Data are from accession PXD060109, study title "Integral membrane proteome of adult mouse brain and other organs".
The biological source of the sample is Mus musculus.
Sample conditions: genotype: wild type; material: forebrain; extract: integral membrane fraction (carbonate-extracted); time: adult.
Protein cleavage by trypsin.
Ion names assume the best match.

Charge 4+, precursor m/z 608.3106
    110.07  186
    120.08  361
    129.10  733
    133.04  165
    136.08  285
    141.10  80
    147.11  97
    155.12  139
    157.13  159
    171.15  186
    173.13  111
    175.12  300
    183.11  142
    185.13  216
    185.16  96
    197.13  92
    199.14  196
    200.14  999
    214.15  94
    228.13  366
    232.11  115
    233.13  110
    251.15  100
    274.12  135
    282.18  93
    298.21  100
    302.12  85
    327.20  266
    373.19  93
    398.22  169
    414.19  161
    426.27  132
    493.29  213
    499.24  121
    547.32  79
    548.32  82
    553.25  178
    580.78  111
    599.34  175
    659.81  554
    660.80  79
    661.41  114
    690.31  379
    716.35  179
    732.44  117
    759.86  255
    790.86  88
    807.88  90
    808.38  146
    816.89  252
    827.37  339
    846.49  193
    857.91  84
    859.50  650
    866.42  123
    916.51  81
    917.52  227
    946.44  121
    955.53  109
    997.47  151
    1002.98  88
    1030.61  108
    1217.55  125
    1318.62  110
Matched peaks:
175.12 y1 +R
553.25 y4 +C(cam)FA
690.31 y5 +H
827.37 y6 +H
414.19 y6²⁺
997.47 y8 +GI
499.24 y8²⁺
580.78 y9²⁺ +Y
1217.55 y10 +G
1318.62 y11 +T
659.81 y11²⁺
716.35 y12²⁺ +L
759.86 y13²⁺ +S
816.89 y14²⁺ +N
866.42 y15²⁺ +V
946.44 y16²⁺ +C(cam)
1002.98 y17²⁺ +L
228.13 b2 +NI
327.20 b3 +V
426.27 b4 +V
807.88 y14-H2O²⁺
808.38 y14-NH3²⁺
857.91 y15-NH3²⁺
200.14 a2
171.15 internal VV-CO
199.14 internal VV
251.15 internal IH
274.12 internal LC(cam)
373.19 internal VLC(cam)
110.07 immonium H
120.08 immonium F
133.04 immonium C(cam)
136.08 immonium Y
Putative IDs:
* NIVVLC(cam)VNSLTGYGIHHC(cam)FAR [99%]
Formula: C107H168N32O29S2; Calculated mass: 2429.2096 Da; Precursor mass error: +1.5 ppm; From protein: Solute carrier family 22 member 23 (Slc22a23, Q3UHH2); Species: Mus musculus